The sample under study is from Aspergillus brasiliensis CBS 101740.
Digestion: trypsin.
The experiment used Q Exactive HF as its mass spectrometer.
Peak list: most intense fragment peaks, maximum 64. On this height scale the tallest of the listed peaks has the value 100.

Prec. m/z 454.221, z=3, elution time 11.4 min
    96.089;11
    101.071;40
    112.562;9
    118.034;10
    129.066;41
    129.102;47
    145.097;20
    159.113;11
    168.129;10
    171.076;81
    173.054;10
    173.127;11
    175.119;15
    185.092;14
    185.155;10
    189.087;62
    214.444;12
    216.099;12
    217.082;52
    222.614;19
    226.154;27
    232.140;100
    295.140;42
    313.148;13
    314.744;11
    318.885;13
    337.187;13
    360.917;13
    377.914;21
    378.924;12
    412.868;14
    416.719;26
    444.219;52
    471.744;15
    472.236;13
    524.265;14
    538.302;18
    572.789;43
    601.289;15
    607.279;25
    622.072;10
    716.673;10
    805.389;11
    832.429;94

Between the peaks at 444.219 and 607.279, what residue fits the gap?
The gap comes to 163.060. The residue that fits is tyrosine (Y), residue mass 163.063.

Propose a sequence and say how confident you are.
TDPSQPKYPDGR (firm, 99%)

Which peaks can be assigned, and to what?
y1 (175.119), y2 (232.140), y4 (444.219), y4^2 (222.614), y5 (607.279), y7 (832.429), y7^2 (416.719), y9^2 (524.265), y10^2 (572.789), b2 (217.082), y5-H2O^2 (295.140), y8-H2O^2 (471.744), y8-NH3^2 (472.236), a2 (189.087), internal DG (173.054), internal PS (185.092), internal SQ (216.099), internal PK (226.154), internal PSQ (313.148), internal PSQPK (538.302), imm Q (101.071)